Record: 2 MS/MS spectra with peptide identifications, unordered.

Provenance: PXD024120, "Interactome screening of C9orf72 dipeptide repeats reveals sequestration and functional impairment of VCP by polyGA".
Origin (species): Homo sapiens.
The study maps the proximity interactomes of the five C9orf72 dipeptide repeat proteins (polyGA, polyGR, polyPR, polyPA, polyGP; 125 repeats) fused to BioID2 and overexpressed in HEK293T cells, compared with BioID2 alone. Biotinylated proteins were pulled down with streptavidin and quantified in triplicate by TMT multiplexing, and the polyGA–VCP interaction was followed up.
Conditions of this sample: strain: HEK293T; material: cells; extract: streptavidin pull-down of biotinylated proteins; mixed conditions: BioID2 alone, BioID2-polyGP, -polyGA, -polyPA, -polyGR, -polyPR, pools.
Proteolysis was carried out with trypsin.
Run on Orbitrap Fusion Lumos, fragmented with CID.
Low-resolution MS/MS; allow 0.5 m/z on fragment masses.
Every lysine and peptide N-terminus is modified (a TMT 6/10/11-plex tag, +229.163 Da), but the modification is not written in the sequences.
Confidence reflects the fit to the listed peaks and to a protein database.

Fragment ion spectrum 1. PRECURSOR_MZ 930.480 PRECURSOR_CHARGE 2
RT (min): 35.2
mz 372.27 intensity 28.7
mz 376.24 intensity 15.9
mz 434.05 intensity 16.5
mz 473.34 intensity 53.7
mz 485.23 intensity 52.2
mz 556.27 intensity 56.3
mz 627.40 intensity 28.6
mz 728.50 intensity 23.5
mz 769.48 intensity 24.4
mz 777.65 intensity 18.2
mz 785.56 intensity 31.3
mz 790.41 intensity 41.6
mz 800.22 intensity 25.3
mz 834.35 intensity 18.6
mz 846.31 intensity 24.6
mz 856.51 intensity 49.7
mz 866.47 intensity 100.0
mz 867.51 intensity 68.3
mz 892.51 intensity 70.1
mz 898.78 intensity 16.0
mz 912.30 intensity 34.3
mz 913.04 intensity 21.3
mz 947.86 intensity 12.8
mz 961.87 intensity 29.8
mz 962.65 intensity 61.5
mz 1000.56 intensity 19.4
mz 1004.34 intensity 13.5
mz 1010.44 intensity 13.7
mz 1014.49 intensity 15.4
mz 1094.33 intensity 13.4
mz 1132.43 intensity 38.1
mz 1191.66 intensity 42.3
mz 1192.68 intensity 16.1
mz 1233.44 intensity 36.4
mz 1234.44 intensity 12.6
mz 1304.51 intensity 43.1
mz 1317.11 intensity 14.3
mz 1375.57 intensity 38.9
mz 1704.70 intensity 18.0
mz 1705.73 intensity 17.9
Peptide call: AALAATGAASGGGGGGGGAGSR
Est. probability: 90%
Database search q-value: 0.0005
Organism: Homo sapiens
Assignments: 372.27 -> b2, 485.23 -> b3, 556.27 -> b4, 627.40 -> b5, 728.50 -> b6, 785.56 -> b7, 846.31 -> y12, 856.51 -> b8, 1004.34 -> y14, 1014.49 -> b10, 1132.43 -> y16, 1233.44 -> y17, 1234.44 -> y17 13C, 1304.51 -> y18, 1375.57 -> y19

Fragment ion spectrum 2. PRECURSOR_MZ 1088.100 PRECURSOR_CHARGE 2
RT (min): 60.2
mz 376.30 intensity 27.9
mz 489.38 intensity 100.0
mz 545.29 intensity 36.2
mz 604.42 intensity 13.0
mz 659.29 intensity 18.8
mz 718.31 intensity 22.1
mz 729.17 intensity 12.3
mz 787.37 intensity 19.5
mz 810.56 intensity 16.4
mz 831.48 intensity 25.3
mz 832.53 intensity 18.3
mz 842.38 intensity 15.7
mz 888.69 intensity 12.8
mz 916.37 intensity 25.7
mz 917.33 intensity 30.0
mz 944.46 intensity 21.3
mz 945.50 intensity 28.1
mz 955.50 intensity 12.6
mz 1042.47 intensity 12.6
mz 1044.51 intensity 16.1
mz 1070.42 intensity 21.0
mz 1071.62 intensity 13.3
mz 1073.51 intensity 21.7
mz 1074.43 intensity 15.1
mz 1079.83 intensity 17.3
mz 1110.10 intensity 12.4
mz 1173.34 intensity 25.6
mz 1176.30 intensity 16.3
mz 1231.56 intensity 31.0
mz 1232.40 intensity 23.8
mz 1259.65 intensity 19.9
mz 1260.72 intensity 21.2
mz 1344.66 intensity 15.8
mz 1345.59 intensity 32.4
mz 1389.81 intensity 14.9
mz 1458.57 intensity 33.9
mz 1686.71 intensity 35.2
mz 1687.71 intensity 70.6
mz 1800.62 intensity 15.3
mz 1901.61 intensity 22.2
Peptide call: SVENQESVEIINDLK
Est. probability: 99%
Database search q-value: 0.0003
Organism: Homo sapiens
Assignments: 376.30 -> y1, 489.38 -> y2, 545.29 -> b3, 604.42 -> y3, 659.29 -> b4, 718.31 -> y4, 787.37 -> b5, 831.48 -> y5, 916.37 -> b6, 944.46 -> y6, 1073.51 -> y7, 1074.43 -> y7 13C, 1231.56 -> b9, 1232.40 -> b9 13C, 1259.65 -> y9, 1344.66 -> b10, 1686.71 -> b13